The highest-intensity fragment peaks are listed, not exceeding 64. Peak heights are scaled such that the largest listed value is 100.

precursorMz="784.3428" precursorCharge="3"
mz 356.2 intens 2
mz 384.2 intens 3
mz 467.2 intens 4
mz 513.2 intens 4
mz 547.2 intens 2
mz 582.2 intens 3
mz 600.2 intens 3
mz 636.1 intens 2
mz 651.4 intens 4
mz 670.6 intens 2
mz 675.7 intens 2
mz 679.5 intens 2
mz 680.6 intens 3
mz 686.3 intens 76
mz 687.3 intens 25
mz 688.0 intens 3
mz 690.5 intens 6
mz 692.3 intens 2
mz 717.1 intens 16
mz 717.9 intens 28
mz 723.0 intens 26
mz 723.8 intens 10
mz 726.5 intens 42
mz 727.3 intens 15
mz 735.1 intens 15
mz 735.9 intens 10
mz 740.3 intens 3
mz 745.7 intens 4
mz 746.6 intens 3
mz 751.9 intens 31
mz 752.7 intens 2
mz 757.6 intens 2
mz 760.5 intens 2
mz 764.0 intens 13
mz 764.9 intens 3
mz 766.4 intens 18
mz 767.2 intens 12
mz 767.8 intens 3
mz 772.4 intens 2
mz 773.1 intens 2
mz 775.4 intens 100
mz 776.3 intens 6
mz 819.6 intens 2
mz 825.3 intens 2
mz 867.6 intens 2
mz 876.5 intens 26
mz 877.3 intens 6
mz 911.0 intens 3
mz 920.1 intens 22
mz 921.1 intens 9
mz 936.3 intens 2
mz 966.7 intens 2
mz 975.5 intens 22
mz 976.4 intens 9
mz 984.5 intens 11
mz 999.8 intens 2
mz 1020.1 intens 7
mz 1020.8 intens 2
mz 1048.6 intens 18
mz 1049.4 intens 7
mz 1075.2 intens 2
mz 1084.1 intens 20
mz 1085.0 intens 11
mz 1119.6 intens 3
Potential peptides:
- LAAGAESPQPASGNS[Phospho]PSEDDRSK (prob. 80%)
- LAAGAESPQPAS[Phospho]GNSPSEDDRSK (prob. 5%)
- LAAGAESPQPASGNSPS[Phospho]EDDRSK (prob. 5%)
The doubt is over which residue is modified.
Organism: Mus musculus | Observed mass: 2350.007 Da
Matched peaks (top candidate):
mz 356.2 intens 2 = none
mz 384.2 intens 3 = b5
mz 467.2 intens 4 = none
mz 513.2 intens 4 = b6
mz 547.2 intens 2 = none
mz 582.2 intens 3 = b7-18
mz 600.2 intens 3 = b7
mz 636.1 intens 2 = none
mz 651.4 intens 4 = none
mz 670.6 intens 2 = none
mz 675.7 intens 2 = none
mz 679.5 intens 2 = none
mz 680.6 intens 3 = none
mz 686.3 intens 76 = none
mz 687.3 intens 25 = none
mz 688.0 intens 3 = none
mz 690.5 intens 6 = none
mz 692.3 intens 2 = none
mz 717.1 intens 16 = none
mz 717.9 intens 28 = none
mz 723.0 intens 26 = y21^3+
mz 723.8 intens 10 = none
mz 726.5 intens 42 = none
mz 727.3 intens 15 = none
mz 735.1 intens 15 = none
mz 735.9 intens 10 = none
mz 740.3 intens 3 = none
mz 745.7 intens 4 = none
mz 746.6 intens 3 = none
mz 751.9 intens 31 = parent-98^3+
mz 752.7 intens 2 = none
mz 757.6 intens 2 = none
mz 760.5 intens 2 = none
mz 764.0 intens 13 = y14^2+
mz 764.9 intens 3 = none
mz 766.4 intens 18 = none
mz 767.2 intens 12 = none
mz 767.8 intens 3 = none
mz 772.4 intens 2 = none
mz 773.1 intens 2 = none
mz 775.4 intens 100 = none
mz 776.3 intens 6 = none
mz 819.6 intens 2 = none
mz 825.3 intens 2 = none
mz 867.6 intens 2 = none
mz 876.5 intens 26 = y16^2+
mz 877.3 intens 6 = none
mz 911.0 intens 3 = none
mz 920.1 intens 22 = y17^2+
mz 921.1 intens 9 = none
mz 936.3 intens 2 = none
mz 966.7 intens 2 = none
mz 975.5 intens 22 = y18-18^2+ or b11-18
mz 976.4 intens 9 = none
mz 984.5 intens 11 = y18^2+
mz 999.8 intens 2 = none
mz 1020.1 intens 7 = y19^2+
mz 1020.8 intens 2 = none
mz 1048.6 intens 18 = y20^2+
mz 1049.4 intens 7 = none
mz 1075.2 intens 2 = none
mz 1084.1 intens 20 = y21^2+
mz 1085.0 intens 11 = none
mz 1119.6 intens 3 = none

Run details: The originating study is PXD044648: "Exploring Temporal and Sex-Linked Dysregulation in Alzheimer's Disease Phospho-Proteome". The sample is from Mus musculus. The sample: material: hippocampus; time: 9 months of age; extract: TiO2-enriched phosphopeptides. The digest was prepared with trypsin. The fragmentation method was CID, and the measurements were made on LTQ Orbitrap Elite. Fragment tolerance: 0.5 m/z.